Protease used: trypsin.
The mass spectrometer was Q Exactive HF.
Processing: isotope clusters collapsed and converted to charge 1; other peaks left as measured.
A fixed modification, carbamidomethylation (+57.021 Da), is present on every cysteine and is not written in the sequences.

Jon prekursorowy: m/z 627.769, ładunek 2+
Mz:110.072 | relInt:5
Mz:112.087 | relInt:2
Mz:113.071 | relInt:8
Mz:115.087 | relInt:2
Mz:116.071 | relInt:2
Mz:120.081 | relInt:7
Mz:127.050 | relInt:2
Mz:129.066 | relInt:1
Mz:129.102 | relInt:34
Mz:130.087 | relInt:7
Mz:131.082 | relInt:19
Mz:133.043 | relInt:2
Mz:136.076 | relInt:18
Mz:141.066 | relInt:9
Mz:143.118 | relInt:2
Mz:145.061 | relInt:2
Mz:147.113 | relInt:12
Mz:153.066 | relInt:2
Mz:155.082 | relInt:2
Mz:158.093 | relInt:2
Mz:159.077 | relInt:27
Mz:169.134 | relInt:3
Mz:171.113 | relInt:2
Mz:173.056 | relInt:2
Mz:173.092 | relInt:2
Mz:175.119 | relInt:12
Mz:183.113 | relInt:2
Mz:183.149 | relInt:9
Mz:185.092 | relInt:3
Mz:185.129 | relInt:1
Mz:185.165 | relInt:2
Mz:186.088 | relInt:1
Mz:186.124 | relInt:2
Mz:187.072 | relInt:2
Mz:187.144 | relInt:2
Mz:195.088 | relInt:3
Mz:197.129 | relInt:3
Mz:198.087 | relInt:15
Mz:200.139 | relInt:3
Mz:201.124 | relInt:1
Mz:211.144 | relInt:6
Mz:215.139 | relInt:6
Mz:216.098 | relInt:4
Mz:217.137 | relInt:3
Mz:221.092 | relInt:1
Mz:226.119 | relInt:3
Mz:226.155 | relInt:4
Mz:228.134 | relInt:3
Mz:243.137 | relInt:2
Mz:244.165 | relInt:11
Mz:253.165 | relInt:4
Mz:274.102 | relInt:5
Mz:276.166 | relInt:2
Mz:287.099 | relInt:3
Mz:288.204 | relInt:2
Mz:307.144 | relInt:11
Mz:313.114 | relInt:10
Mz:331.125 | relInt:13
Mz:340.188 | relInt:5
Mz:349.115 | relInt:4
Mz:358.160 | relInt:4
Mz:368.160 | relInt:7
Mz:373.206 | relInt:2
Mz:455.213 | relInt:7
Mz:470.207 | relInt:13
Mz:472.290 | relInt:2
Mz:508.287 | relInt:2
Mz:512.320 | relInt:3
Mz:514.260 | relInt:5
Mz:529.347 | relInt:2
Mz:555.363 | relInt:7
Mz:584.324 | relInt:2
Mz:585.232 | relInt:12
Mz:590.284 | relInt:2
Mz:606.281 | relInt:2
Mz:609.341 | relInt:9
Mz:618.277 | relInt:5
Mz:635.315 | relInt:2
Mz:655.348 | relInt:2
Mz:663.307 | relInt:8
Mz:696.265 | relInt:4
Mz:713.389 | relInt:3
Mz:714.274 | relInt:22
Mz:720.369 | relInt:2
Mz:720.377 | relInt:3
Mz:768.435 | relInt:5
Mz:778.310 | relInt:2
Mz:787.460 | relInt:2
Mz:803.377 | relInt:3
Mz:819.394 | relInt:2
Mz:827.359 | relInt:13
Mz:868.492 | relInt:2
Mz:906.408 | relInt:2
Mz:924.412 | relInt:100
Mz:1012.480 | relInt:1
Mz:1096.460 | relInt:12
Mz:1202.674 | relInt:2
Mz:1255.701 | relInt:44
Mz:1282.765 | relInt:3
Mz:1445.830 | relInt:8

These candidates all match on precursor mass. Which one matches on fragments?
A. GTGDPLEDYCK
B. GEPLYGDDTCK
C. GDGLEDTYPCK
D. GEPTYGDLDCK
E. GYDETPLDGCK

Candidate A, GTGDPLEDYCK. Number of matched b and y ions: 11 for A, 3 for B, 3 for C, 3 for D and 3 for E.

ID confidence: 0.99
Assigned peaks: 147.11 (y1), 307.14 (y2), 470.21 (y3), 585.23 (y4), 714.27 (y5), 827.36 (y6), 924.41 (y7), 1096.46 (y9), 159.08 (b2), 216.10 (b3), 331.13 (b4), 129.10 (y1-18), 130.09 (y1-17), 696.27 (y5-18), 906.41 (y7-18), 141.07 (b2-18), 198.09 (b3-18), 313.11 (b4-18), 131.08 (a2), 145.06 (int GD-28), 173.06 (int GD), 183.15 (int PL-28), 211.14 (int PL), 274.10 (int TGD), 340.19 (int PLE), 358.16 (int LED), 455.21 (int DPLE), 618.28 (int PLEDY), 778.31 (int PLEDYC), 133.04 (imm C(cam)), 136.08 (imm Y)